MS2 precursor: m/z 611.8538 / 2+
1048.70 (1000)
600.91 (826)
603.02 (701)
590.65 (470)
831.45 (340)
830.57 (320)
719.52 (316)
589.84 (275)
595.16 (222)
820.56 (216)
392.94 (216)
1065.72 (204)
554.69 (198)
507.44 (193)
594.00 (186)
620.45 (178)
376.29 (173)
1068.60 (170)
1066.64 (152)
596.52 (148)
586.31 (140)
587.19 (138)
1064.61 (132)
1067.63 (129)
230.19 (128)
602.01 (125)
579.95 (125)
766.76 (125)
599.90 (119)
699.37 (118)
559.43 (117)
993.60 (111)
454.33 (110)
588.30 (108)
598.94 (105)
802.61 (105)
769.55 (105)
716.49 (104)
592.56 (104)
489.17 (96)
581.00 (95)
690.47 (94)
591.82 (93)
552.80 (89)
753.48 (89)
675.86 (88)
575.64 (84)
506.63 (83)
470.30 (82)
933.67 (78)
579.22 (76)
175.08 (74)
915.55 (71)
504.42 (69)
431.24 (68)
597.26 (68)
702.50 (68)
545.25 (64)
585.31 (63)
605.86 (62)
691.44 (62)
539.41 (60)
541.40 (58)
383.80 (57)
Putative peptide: (tmt)-YNIVTLDR
P(correct): 99%
Modifications: a TMT 6/10/11-plex tag on the N-terminus | Molecular formula: C52[13C]4H92N13[15N]O16 | Mass error: +0.8 ppm | Intensity explained: 34% | Bonds covered: 7 of 7 | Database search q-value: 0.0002
Peak annotations:
175.08  y1
504.42  y4
716.49  y6
830.57  y7
507.44  b2
620.45  b3
719.52  b4
820.56  b5
933.67  b6
1048.70  b7
585.31  y5-H2O
702.50  b4-NH3
802.61  b5-H2O
915.55  b6-H2O
592.56  a3
603.02  precursor-H2O^2

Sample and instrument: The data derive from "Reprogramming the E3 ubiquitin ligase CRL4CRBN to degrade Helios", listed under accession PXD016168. The sample was taken from Homo sapiens. Sample conditions: run type: fraction series; strain: Jurkat; material: cells; health: T-cell acute lymphoblastic leukemia cell line; time: 4 hours; tmt channels: vehicle (DMSO) x3, ALV1 1 µM, ALV2 1 µM; fraction: 17. For digestion, trypsin was used. The instrument in this experiment was Orbitrap Fusion Lumos; ions were fragmented by CID. Fragment m/z values are accurate only to about 0.5.